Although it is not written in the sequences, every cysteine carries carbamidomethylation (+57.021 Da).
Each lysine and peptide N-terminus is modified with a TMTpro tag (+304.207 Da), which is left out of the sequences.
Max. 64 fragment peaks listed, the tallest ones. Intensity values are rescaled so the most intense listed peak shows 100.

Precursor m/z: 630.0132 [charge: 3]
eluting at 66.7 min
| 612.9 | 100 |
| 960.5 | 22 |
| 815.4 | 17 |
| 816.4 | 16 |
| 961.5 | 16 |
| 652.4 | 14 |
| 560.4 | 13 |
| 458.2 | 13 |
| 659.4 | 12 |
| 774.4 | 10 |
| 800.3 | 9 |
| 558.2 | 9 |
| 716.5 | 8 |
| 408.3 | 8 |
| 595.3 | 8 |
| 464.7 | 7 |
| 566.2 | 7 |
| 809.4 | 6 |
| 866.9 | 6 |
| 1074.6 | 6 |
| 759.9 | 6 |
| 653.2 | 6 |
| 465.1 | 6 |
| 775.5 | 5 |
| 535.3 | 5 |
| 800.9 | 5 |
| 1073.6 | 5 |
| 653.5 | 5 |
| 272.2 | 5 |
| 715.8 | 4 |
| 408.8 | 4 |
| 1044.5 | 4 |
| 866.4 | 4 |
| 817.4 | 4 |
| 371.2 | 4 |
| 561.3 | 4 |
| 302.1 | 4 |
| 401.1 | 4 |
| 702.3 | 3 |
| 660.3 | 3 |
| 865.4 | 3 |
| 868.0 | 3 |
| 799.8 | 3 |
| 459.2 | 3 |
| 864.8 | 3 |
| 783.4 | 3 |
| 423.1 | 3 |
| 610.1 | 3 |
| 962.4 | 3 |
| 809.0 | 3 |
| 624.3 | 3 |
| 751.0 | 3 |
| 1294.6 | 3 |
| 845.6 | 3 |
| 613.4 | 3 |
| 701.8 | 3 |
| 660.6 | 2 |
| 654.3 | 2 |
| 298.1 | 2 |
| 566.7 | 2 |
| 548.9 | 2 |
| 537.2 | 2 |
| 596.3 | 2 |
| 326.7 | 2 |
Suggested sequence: VGVVDADIYGHSVPR - 99%
Mods: only the fixed ones
Cleavages seen: 11 of 14
Order not shown by the fragments: V1-V3, P14-R15
Annotated peaks:
y2	272.2
y6++	326.7
y3	371.2
y7++	408.3
y4	458.2
y4 M+1	459.2
y8++	464.7
y10++	558.2
b3	560.4
b3 M+1	561.3
y5	595.3
y5 M+1	596.3
y6	652.4
y6 M+1	653.2
b4	659.4
b4 M+1	660.3
b5	774.4
b5 M+1	775.5
b13-H2O++ or b13-NH3++	800.3
b13++	809.0
y7	815.4
b6	845.6
b7	960.5
b7 M+1	961.5
b8	1073.6

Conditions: The sample is from Streptomyces formicae. The study examines how the formicamycin biosynthetic gene cluster in Streptomyces formicae is regulated by its pathway-specific regulators, including the redox-sensitive MarR-family repressor ForJ. Whole-cell proteomics compared wild type with a forJ deletion mutant grown on solid medium, using TMT16plex multiplexing with high-pH reversed-phase fractionation. Recorded for this sample: material: whole-cell biomass; medium: SFM agar; time: 5 days growth. Digestion was done with trypsin. The peptide ions were fragmented by CID; the mass spectrometer was Orbitrap Eclipse. Fragments were measured at unit resolution, so match them within 0.5 m/z.